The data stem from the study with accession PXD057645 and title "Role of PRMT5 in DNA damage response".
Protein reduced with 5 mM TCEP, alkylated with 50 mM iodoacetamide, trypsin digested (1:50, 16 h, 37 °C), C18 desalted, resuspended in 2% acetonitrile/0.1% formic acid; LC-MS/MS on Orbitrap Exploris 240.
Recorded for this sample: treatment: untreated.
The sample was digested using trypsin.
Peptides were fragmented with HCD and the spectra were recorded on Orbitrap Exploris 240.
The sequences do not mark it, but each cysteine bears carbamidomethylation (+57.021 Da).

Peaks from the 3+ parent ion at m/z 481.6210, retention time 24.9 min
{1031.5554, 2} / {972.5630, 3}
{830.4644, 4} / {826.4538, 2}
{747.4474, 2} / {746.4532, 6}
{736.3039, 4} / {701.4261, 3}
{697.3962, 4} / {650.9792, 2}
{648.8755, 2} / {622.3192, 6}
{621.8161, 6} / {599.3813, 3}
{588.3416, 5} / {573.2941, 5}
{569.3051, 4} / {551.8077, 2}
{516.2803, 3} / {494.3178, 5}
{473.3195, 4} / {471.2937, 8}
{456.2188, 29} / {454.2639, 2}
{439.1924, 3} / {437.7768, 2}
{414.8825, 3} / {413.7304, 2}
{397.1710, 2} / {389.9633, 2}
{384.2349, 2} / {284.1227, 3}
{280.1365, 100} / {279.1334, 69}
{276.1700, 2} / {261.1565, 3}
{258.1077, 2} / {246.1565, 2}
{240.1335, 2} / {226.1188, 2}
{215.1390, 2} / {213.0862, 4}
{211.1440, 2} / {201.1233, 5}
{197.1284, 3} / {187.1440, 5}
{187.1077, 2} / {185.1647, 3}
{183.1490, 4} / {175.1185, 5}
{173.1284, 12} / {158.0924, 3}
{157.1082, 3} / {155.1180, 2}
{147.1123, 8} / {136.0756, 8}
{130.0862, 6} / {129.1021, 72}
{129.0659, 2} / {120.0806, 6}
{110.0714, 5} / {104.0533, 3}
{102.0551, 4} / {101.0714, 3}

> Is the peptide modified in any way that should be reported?
No.

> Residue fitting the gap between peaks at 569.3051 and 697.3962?
Taking the difference yields 128.0911, in agreement with lysine (K), residue mass 128.0950.

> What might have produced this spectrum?
- RPSDIKFKPLNK [secure]

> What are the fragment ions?
120.0806 = imm(F), 129.1021 = y1-H2O, 130.0862 = y1-NH3, 147.1123 = y1, 261.1565 = y2, 413.7304 = b7-H2O++, 437.7768 = y7++, 439.1924 = b4-NH3, 454.2639 = y4-NH3, 456.2188 = b4, 471.2937 = y4, 494.3178 = y8++, 569.3051 = b5, 599.3813 = y5, 648.8755 = b11++, 697.3962 = b6, 746.4532 = y6, 826.4538 = b7-H2O, 972.5630 = b8